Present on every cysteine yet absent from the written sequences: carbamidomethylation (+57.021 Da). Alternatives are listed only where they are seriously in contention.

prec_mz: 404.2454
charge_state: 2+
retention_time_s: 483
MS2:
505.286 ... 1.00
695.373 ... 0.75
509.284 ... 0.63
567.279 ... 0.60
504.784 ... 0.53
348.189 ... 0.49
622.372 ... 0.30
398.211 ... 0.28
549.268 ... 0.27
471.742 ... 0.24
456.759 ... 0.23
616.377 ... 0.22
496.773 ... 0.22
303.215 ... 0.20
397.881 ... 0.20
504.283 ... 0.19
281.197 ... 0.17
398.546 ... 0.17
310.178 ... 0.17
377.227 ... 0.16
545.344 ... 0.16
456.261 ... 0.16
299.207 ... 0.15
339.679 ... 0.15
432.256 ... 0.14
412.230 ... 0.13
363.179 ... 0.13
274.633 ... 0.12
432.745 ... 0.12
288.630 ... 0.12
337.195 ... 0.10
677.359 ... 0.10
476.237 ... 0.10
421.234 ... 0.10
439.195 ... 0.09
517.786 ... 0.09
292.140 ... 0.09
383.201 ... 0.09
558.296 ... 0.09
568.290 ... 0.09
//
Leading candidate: GKLPGHAK
Probability correct: 90%
Also possible: none
Modified residues: none
Molecular formula: C36H62N12O9
Calculated monoisotopic mass: 806.4763 Da
Precursor mass error: -0.0 ppm
Matched intensity: 15%
Source protein: Putative K(+)-stimulated pyrophosphate-energized sodium pump (hppA, Q93NB7)
Residues: 221-228
Precursor neutral mass: 806.476 Da
Marked peaks:
y5 509.284
y6 622.372
b3-H2O 281.197
b3 299.207
y4 412.230

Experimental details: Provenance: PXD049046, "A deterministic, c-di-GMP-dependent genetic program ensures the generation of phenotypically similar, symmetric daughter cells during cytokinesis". This sample is of Myxococcus xanthus origin. Cells with biotin 100 µM and cephalexin 35 µg/ml for 4 h; RIPA lysis, streptavidin bead enrichment, on-bead trypsin digest, C18 desalting; nanoLC C18 40 min gradient, Orbitrap Exploris 480, data-dependent acquisition. Conditions of this sample: material: cells; treatment: biotin 100 µM and cephalexin 35 µg/ml; time: 4 h; medium: 1% CTT liquid medium; extract: streptavidin enrichment of biotinylated proteins, on-bead tryptic digest. Cleaved with trypsin. Acquisition details: instrument Orbitrap Exploris 480, fragmentation HCD.